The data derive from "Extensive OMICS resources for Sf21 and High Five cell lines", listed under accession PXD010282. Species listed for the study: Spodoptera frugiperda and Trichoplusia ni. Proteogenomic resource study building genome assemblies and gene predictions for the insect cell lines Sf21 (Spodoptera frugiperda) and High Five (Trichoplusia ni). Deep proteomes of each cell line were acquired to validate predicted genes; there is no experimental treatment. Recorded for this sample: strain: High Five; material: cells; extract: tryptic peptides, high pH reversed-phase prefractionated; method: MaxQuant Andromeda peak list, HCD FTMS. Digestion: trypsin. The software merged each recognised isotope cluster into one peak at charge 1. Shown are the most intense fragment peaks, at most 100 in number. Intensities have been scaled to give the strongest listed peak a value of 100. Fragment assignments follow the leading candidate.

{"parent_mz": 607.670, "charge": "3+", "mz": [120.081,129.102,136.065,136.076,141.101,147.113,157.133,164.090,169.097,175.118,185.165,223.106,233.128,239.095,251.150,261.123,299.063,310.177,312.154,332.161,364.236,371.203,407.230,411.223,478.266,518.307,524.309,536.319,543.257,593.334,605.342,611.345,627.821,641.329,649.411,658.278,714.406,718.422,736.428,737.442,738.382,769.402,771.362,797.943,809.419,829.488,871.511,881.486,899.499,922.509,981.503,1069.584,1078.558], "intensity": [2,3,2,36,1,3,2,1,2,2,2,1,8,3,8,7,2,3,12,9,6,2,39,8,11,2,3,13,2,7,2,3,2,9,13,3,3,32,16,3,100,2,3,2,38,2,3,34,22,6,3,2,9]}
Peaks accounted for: 147.113 [y1 +K], 310.177 [y2 +Y], 407.230 [y3 +P], 478.266 [y4 +A], 641.329 [y5 +Y], 738.382 [y6 +P], 809.419 [y7 +A], 922.509 [y8 +I], 251.150 [b2 +LH], 364.236 [b3 +I], 536.319 [b5 +TA], 899.499 [b8 +LSY], 129.102 [y1-H2O], 518.307 [b5-H2O], 718.422 [b7-H2O], 881.486 [b8-H2O], 141.101 [int. AP-CO], 169.097 [int. AP], 233.128 [int. PY-CO], 261.123 [int. PY], 332.161 [int. APY], 136.076 [Imm-Y]
Ranked matches:
* LHITALSYIAPYAPYK, probability 99%
Mods: none; Chemical formula: C89H133N19O22; Share of listed intensity explained: 76%; Backbone bonds with an ion: 11 of 15; Species: Trichoplusia ni